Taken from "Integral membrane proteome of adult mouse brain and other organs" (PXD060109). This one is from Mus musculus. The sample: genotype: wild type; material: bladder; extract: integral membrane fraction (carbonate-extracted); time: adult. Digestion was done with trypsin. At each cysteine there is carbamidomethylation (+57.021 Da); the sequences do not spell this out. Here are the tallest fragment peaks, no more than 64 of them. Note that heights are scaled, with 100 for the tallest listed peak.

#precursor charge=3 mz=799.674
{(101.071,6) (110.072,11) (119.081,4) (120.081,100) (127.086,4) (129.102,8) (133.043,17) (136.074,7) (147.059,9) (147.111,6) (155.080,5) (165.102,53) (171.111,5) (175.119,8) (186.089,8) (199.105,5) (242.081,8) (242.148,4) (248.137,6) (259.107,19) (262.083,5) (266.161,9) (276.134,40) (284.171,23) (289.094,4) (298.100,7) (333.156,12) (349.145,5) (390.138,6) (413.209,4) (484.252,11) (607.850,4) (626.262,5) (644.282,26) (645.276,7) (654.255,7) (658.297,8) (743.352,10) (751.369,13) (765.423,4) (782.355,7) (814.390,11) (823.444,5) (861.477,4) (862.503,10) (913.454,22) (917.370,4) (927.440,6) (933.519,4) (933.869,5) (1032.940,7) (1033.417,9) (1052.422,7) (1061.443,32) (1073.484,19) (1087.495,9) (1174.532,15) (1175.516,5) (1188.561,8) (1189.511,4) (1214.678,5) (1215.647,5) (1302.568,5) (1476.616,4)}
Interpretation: FQGPTCE[Methyl]TCQTCLGVCAEHK
Confidence: 0.85
Theoretical neutral mass: 2396.0018 Da
Bond coverage: 12 of 19
Protein's organism: Mus musculus
Observed mass: 2396.000 Da
Identified fragments: 147.111 is y1, 284.171 is y2, 413.209 is y3, 484.252 is y4, 644.282 is y5, 743.352 is y6, 913.454 is y8, 1073.484 is y9, 1174.532 is y10, 933.869 is y15^2, 1032.940 is y17^2, 1061.443 is y18^2, 276.134 is b2, 333.156 is b3, 129.102 is y1-H2O, 266.161 is y2-H2O, 626.262 is y5-H2O, 1052.422 is y18-H2O^2, 259.107 is b2-NH3, 917.370 is b8-H2O, 248.137 is a2, 127.086 is int. GP-CO, 155.080 is int. GP, 171.111 is int. LG, 186.089 is int. QG, 262.083 is int. TC, 289.094 is int. CQ, 101.071 is Imm-Q, 110.072 is Imm-H, 120.081 is Imm-F, 133.043 is Imm-C(cam)